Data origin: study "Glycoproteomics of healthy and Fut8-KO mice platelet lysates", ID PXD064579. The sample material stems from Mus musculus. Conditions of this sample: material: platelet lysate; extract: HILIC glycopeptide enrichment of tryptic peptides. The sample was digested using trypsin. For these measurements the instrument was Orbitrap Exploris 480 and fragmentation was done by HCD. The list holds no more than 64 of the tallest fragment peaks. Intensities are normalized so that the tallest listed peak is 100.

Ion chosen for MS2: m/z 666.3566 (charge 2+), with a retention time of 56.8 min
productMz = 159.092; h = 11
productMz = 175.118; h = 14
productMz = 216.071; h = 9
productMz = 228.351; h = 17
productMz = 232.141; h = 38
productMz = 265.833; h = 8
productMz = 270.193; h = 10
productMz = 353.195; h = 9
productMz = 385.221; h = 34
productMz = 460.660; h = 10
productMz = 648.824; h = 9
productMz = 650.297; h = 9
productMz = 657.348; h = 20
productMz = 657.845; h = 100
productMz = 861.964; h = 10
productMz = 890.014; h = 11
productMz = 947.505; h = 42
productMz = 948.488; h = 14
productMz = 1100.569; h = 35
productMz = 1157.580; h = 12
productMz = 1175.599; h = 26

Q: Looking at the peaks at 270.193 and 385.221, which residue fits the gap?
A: The difference is 115.028, which corresponds to aspartate (D), residue mass 115.027.

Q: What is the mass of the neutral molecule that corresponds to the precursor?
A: M = (m/z − 1.00728) × 2 = 1330.699 Da.

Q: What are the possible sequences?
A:
  RLDSVTWLEGR, probability 99%

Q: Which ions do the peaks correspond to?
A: p-17^2 (657.845), y(8) (947.505), y(2) (232.141), b(9) (1100.569), b(3) (385.221), y(10) (1175.599), p-18^2 (657.348), y(1) (175.118), b(10) (1157.580), Imm-W (159.092), b(2) (270.193)

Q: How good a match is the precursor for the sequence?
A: We calculate m/z 666.3570, so the error is -0.5 ppm.

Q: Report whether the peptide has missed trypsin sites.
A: Uncut after R1; total 1.

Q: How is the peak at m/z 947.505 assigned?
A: Peak at m/z 947.505, assigned y(8): the last 8 residues (SVTWLEGR), charge 1+.